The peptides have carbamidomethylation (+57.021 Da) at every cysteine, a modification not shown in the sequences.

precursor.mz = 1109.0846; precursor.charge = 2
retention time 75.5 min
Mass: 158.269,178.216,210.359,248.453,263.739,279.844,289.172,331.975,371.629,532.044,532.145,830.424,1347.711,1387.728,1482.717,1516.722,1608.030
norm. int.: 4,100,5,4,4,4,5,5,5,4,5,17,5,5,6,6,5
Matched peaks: 830.42 = y6, 1516.72 = y12, 1387.73 = b13
What it could be:
1) KVGFVGISNWALDPAK[GG]MNR (60%)

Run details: The sample comes from Homo sapiens. Conditions of this sample: strain: HEK293T; material: cells; genotype: mysterin RZ finger mutant (H4509A) overexpression; extract: K-ε-GG ubiquitin remnant peptide enrichment. The peptides come from proteins digested with trypsin. MS instrument: Orbitrap Fusion Lumos | fragmentation: HCD.